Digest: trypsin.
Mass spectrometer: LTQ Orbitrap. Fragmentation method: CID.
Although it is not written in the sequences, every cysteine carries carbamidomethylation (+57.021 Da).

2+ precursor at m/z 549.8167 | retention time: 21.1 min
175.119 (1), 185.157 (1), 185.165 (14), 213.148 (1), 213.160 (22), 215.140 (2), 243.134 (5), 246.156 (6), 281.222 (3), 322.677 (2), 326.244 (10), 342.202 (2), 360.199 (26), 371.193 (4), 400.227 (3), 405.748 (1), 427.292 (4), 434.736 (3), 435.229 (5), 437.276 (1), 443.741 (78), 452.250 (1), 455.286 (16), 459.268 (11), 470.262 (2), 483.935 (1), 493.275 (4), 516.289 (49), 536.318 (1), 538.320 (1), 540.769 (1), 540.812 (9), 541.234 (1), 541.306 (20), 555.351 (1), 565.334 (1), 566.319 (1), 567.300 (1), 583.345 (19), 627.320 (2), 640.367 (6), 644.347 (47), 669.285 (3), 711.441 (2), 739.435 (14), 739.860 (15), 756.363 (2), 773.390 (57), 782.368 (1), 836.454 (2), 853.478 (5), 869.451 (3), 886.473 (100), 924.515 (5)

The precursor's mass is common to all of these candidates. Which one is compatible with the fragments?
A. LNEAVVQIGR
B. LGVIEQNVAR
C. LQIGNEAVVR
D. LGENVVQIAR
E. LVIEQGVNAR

The answer is LVIEQGVNAR, option E. The matched b and y ions number 3 for A, 7 for B, 3 for C, 5 for D and 19 for E.

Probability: 99%
Ion assignments:
886.473: y8
443.741: y8^2
773.390: y7
516.289: y5
644.347: y6
360.199: y3
213.160: b2
541.306: p-17^2
583.345: b5
455.286: b4
739.435: b7
185.165: a2
459.268: y4
326.244: b3
540.812: p-18^2
640.367: b6
246.156: y2
243.134: IE internal
435.229: y8-17^2
853.478: b8
924.515: b9
493.275: y9^2
371.193: IEQ internal
427.292: a4
434.736: y8-18^2
869.451: y8-17
322.677: y6^2
342.202: VIE internal
470.262: VIEQ internal
215.140: IE-28 internal
711.441: a7
836.454: b8-17
756.363: y7-17
627.320: y6-17
437.276: b4-18
175.119: y1
566.319: b5-17
565.334: b5-18
555.351: a5